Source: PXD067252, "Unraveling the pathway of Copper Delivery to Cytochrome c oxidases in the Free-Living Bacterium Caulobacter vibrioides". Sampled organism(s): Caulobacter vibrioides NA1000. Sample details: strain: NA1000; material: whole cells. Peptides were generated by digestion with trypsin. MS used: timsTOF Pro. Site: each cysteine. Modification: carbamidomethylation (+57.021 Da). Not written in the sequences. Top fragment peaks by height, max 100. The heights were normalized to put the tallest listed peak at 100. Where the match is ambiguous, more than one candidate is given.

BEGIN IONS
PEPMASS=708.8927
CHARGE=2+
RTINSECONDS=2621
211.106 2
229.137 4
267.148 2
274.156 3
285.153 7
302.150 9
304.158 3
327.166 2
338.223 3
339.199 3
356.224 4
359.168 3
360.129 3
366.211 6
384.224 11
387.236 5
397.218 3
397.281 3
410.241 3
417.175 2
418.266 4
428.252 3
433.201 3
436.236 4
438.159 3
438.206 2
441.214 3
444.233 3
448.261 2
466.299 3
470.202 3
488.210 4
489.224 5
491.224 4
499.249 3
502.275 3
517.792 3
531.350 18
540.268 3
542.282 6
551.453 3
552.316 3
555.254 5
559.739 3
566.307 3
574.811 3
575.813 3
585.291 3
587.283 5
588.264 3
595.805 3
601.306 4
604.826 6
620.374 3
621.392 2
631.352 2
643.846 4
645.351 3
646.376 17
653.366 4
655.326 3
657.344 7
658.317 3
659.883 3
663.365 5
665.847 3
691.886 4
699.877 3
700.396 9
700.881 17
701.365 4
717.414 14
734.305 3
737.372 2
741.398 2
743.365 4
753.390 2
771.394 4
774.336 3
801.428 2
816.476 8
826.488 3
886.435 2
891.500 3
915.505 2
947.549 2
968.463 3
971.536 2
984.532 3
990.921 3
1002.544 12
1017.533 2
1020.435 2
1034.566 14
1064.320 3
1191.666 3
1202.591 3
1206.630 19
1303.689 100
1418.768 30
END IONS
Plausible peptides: {"LPGFGEVADLTGLK": "confident"}
Molecular formula: C65H105N15O20
Monoisotopic mass: 1415.7660 Da
Precursor error: +3.4 ppm
Share of listed intensity explained: 44%
Bonds covered: 8 of 13
Protein match: 5-methylcytosine-specific restriction enzyme MRR (CCNA_00658, A0A0H3C4A5)
Protein positions: 26-39
Peak annotations:
- 302.15: int. PGF
- 359.17: int. PGFG
- 397.22: b4-H2O
- 418.27: y4
- 488.21: int. PGFGE
- 531.35: y5
- 566.31: y11-H2O^2
- 587.28: int. PGFGEV
- 601.31: b6
- 646.38: y6
- 699.88: p-H2O^2
- 700.40: y7-NH3
- 717.41: y7
- 753.39: b8-H2O
- 771.39: b8
- 816.48: y8
- 886.44: b9
- 984.53: y10-H2O
- 1002.54: y10
- 1206.63: y12
- 1303.69: y13